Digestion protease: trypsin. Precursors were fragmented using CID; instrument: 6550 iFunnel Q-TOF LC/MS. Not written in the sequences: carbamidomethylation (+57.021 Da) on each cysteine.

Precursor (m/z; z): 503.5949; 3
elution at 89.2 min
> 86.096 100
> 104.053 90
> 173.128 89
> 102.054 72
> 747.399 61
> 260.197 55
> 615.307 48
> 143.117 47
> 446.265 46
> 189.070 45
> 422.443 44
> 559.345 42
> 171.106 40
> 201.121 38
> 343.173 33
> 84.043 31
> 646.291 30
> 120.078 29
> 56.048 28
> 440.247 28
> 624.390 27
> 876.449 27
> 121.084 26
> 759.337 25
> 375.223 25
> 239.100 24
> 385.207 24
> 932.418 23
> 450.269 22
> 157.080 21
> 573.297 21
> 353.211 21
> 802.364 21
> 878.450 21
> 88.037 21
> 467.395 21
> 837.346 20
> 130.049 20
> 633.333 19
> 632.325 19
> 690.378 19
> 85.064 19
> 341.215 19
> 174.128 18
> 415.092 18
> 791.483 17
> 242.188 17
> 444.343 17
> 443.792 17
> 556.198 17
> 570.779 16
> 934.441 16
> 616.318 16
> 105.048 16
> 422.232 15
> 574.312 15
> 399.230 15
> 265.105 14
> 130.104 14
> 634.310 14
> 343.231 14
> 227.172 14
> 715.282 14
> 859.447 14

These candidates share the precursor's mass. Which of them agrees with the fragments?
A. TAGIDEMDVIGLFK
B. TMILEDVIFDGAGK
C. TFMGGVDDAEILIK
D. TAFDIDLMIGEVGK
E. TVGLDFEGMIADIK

E.

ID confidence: 0.99
Marked peaks: y2+ 260.197; y3+ 375.223; y4+ 446.265; y5+ 559.345; y6+ 690.378; y7+ 747.399; y8+ 876.449; b2+ 201.121; b6+ 633.333; y2-H2O+ 242.188; b6-H2O+ 615.307; b9-H2O+ 932.418; a2+ 173.128; internal VGLD 385.207; imm L/I 86.096; imm E 102.054; imm M 104.053; imm F 120.078